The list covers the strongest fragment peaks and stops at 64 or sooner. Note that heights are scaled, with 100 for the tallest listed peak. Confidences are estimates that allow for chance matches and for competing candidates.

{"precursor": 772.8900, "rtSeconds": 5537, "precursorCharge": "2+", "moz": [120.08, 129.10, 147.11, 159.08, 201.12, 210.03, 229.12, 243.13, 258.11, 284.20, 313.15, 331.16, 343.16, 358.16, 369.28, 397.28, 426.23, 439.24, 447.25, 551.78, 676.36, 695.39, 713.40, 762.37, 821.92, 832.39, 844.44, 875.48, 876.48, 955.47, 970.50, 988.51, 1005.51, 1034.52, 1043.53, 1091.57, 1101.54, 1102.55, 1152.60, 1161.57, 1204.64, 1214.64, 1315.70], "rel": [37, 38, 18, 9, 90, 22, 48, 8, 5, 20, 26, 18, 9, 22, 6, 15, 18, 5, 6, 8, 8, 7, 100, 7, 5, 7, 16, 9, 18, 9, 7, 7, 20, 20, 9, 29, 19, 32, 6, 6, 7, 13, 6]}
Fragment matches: 713.40 y6, 129.10 y1-H2O, 313.15 b4-H2O, 1101.54 y9, 147.11 y1, 331.16 b4, 426.23 b5-H2O, 844.44 y7, 1214.64 y10, 159.08 b2, 955.47 y8-NH3, 832.39 b8, 1315.70 y11, 439.24 internal PPML
Proposed peptide: SAATIEQMPPMLQK, probability 0.99
Molecular formula: C66H113N17O21S2
Calculated monoisotopic mass: 1543.7738 Da
Mass error: -5.4 ppm
Cleavages seen: 7 of 13
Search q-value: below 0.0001
Protein: mRNA-decapping enzyme 1 (dcap-1, Q9N363)
Location: 195-208
Organism: Caenorhabditis elegans
Order not fixed by the main ion series: S1-A2, E6-Q7, P9-Q13

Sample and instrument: Sample: Caenorhabditis elegans. Sample conditions: material: whole worms; extract: tryptic digest of worm lysate. Proteins were proteolysed with trypsin. The mass spectrometer was Q Exactive.